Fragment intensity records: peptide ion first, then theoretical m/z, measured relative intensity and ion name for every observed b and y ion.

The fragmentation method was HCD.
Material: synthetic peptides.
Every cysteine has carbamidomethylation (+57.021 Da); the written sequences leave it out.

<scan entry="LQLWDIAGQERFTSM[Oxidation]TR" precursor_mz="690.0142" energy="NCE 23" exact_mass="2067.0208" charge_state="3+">
<mz_array>175.119 242.150 355.234 522.251 541.313 586.280 614.791 650.309 656.340 706.851 764.365 769.424 857.404 913.946 914.451 977.976</mz_array>
<intensity_array>1 49 15 1 3 1 8 13 2 11 27 1 50 100 100 3</intensity_array>
<label>"y1" "b2" "b3" "y8^2" "b4" "y9^2" "y10^2" "y11^2" "b5" "y12^2" "y13^2" "b6" "y14^2" "y15^2" "y7" "y16^2"</label>
</scan>

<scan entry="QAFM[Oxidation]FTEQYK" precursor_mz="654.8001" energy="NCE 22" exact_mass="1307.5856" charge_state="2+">
<mz_array>147.113 200.103 310.176 347.171 438.235 481.718 494.207 555.252 567.277 590.771 668.325 742.323 815.393 871.365 962.429 999.424 1109.497 1162.487 1180.534</mz_array>
<intensity_array>29 34 36 18 23 35 8 79 36 5 80 2 100 4 38 3 49 3 8</intensity_array>
<label>"y1" "b2" "y2" "b3" "y3" "y7^2" "b4" "y8^2" "y4" "y9^2" "y5" "b6" "y6" "b7" "y7" "b8" "y8" "b9" "y9"</label>
</scan>

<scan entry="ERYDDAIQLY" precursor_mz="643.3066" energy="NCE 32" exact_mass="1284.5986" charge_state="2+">
<mz_array>182.081 286.151 295.165 375.656 423.224 432.198 496.228 552.770 564.241 679.268 750.305 863.389 991.448 1104.532</mz_array>
<intensity_array>33 2 22 4 1 3 2 1 6 31 100 68 94 8</intensity_array>
<label>"y1" "b2" "y2" "b6^2" "y3" "b7^2" "b8^2" "b9^2" "b4" "b5" "b6" "b7" "b8" "b9"</label>
</scan>

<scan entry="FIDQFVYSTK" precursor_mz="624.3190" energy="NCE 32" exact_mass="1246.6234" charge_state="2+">
<mz_array>147.113 248.160 261.160 299.166 335.193 376.187 498.256 504.245 597.324 651.314 744.393 872.451 987.478 1100.562</mz_array>
<intensity_array>8 10 24 1 27 9 37 3 21 2 26 15 100 10</intensity_array>
<label>"y1" "y2" "b2" "y5^2" "y3" "b3" "y4" "b4" "y5" "b5" "y6" "y7" "y8" "y9"</label>
</scan>

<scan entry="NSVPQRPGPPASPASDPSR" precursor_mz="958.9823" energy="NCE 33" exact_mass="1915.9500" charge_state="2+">
<mz_array>175.119 202.082 301.151 359.204 618.304 682.363 696.355 729.353 808.911 816.385 836.437 1235.601 1558.761</mz_array>
<intensity_array>6 1 1 100 1 5 1 1 4 1 1 8 39</intensity_array>
<label>"y1" "b2" "b3" "y3" "y13^2" "b6" "y14^2" "y7" "y16^2" "y8" "b8" "y13" "b16"</label>
</scan>

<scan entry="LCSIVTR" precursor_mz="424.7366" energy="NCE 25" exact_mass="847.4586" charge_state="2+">
<mz_array>175.119 274.122 276.167 361.154 368.195 375.235 474.238 488.319 575.351 735.382</mz_array>
<intensity_array>2 24 4 3 14 12 1 10 100 36</intensity_array>
<label>"y1" "b2" "y2" "b3" "y6^2" "y3" "b4" "y4" "y5" "y6"</label>
</scan>

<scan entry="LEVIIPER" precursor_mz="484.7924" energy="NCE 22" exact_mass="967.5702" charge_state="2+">
<mz_array>175.119 243.134 257.653 304.162 342.202 363.729 401.214 428.250 455.286 514.298 568.370 627.382 726.451 855.493</mz_array>
<intensity_array>2 100 1 1 37 15 44 2 19 47 6 63 94 8</intensity_array>
<label>"y1" "b2" "y4^2" "y2" "b3" "y6^2" "y3" "y7^2" "b4" "y4" "b5" "y5" "y6" "y7"</label>
</scan>

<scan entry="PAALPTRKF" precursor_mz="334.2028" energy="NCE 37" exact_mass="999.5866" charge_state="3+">
<mz_array>166.086 169.097 240.134 276.169 294.181 324.695 353.218 381.237 450.282 551.330 648.383 761.467 832.504</mz_array>
<intensity_array>5 43 55 2 10 25 5 1 11 41 100 8 3</intensity_array>
<label>"y1" "b2" "b3" "y4^2" "y2" "y5^2" "b4" "y6^2" "y3" "y4" "y5" "y6" "y7"</label>
</scan>

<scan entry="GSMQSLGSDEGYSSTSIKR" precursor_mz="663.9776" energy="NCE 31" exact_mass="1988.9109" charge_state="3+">
<mz_array>145.061 175.119 276.101 302.692 303.214 389.725 404.160 416.298 471.256 491.192 499.767 503.330 564.288 604.276 604.378 621.802 665.318 691.410 693.828 750.370 778.442 793.886 857.916 863.356 923.436 941.505 998.527 1127.569 1242.596 1329.628 1386.650</mz_array>
<intensity_array>5 18 5 3 7 3 4 3 4 4 7 10 16 7 4 14 18 18 100 43 43 84 21 3 6 11 34 9 6 3 8</intensity_array>
<label>"b2" "y1" "b3" "y5^2" "y2" "y7^2" "b4" "y3" "y8^2" "b5" "y9^2" "y4" "y10^2" "b6" "y5" "y11^2" "y12^2" "y6" "y13^2" "y14^2" "y7" "y15^2" "y16^2" "b9" "y17^2" "y8" "y9" "y10" "y11" "y12" "y13"</label>
</scan>

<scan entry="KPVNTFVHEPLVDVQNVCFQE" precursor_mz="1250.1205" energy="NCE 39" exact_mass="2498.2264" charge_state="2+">
<mz_array>148.060 226.155 325.223 423.187 540.314 575.306 631.848 681.382 687.382 738.896 786.451 788.430 852.459 923.510 1052.552</mz_array>
<intensity_array>13 21 25 8 9 37 38 21 26 100 43 21 14 46 82</intensity_array>
<label>"y1" "b2" "b3" "y3" "b5" "b10^2" "b11^2" "b12^2" "b6" "b13^2" "b7" "b14^2" "b15^2" "b8" "b9"</label>
</scan>

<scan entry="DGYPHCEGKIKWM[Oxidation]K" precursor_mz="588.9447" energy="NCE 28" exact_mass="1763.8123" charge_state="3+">
<mz_array>147.113 173.056 294.148 336.119 361.207 433.172 453.765 570.231 598.302 608.323 643.303 666.831 715.358 721.407 809.861 859.304 906.523</mz_array>
<intensity_array>7 4 3 8 2 2 5 2 7 5 3 18 100 4 2 3 2</intensity_array>
<label>"y1" "b2" "y2" "b3" "y5^2" "b4" "y7^2" "b5" "y9^2" "y4" "b11^2" "y10^2" "y11^2" "y5" "b13^2" "b7" "y7"</label>
</scan>